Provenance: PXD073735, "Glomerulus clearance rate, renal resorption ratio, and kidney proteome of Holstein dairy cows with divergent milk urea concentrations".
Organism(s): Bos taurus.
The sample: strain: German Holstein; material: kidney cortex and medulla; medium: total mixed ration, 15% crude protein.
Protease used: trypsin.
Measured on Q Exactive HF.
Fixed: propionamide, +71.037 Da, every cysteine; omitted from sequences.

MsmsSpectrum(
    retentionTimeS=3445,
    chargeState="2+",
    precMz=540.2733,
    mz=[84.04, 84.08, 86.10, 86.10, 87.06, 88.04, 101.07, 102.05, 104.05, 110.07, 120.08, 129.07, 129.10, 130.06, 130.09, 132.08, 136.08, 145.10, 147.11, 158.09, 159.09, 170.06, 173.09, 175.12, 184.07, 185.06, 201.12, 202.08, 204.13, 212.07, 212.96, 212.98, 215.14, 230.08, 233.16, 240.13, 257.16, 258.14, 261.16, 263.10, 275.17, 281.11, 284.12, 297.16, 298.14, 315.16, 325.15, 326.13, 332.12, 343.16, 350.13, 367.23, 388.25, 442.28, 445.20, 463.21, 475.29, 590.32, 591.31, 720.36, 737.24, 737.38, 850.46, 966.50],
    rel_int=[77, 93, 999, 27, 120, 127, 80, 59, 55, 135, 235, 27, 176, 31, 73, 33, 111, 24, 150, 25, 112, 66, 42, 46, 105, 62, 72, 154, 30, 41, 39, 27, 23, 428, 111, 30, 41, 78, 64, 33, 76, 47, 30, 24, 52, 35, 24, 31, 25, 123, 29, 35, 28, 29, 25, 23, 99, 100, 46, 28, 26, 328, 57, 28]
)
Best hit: NDIFDSLQK - 99%
Mods: none; Formula: C47H74N12O17; Calculated monoisotopic mass: 1078.5295 Da; Mass error: +2.4 ppm; Cleavages seen: 7 of 8; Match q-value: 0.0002; Protein's organism: Bos taurus; Precursor neutral mass: 1078.532 Da; Order not shown by the fragments: N1-D2
Peaks accounted for: 147.11 -> y1 +K | 275.17 -> y2 +Q | 388.25 -> y3 +L | 475.29 -> y4 +S | 590.32 -> y5 +D | 737.38 -> y6 +F | 850.46 -> y7 +I | 230.08 -> b2 +ND | 343.16 -> b3 +I | 129.10 -> y1-H2O | 130.09 -> y1-NH3 | 257.16 -> y2-H2O | 258.14 -> y2-NH3 | 212.07 -> b2-H2O | 325.15 -> b3-H2O | 326.13 -> b3-NH3 | 87.06 -> a1 | 202.08 -> a2 | 315.16 -> a3 | 201.12 -> int SL | 233.16 -> int IF-CO | 261.16 -> int IF | 263.10 -> int FD | 84.04 -> Q-NH3 immonium | 84.08 -> K-NH3 immonium | 86.10 -> L/I immonium | 88.04 -> D immonium | 101.07 -> Q immonium | 120.08 -> F immonium